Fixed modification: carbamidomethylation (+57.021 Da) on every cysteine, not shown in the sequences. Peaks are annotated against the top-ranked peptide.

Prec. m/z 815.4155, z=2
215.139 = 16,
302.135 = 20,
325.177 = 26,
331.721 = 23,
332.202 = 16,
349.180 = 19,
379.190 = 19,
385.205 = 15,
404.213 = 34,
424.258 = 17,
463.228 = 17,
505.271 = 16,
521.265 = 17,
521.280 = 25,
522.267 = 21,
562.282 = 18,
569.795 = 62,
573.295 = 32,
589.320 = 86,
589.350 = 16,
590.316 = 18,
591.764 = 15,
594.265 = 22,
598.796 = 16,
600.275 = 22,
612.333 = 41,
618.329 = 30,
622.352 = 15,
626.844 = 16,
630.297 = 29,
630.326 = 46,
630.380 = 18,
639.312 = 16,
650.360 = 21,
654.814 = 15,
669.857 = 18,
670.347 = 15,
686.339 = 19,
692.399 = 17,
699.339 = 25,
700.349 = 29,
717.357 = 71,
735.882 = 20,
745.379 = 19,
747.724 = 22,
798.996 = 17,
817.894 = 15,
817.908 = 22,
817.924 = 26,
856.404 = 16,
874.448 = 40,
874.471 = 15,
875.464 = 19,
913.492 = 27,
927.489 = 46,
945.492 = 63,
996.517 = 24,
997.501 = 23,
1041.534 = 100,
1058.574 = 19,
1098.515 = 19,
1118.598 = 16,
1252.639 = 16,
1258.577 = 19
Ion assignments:
m/z 589.32: y6
m/z 913.49: y9
m/z 573.30: b5
m/z 630.33: b6
m/z 717.36: b7
m/z 927.49: b9
m/z 1041.53: b10
m/z 686.34: y7-17
m/z 424.26: b4-18
m/z 699.34: b7-18
m/z 385.21: internal PISS
m/z 622.35: internal PLNPIS
Shortlist: {"VLTQMGSPLNPISSVS": "90%"}
PTMs: none
Molecular formula: C70H120N18O24S
Precursor mass error: -17.1 ppm
Bond coverage: 5 of 15
Protein match: Mothers against decapentaplegic homolog 5 (SMAD5, Q99717)
Observed mass: 1628.816 Da
Residues whose order the peaks leave open: V1-M5, P8-L9, P11-S16

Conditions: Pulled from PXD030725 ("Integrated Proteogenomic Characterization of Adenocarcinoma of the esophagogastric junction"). The origin of the sample is Homo sapiens. Sample details: material: esophagogastric junction tissue. The sample was digested using trypsin. The instrument in this experiment was autoflex.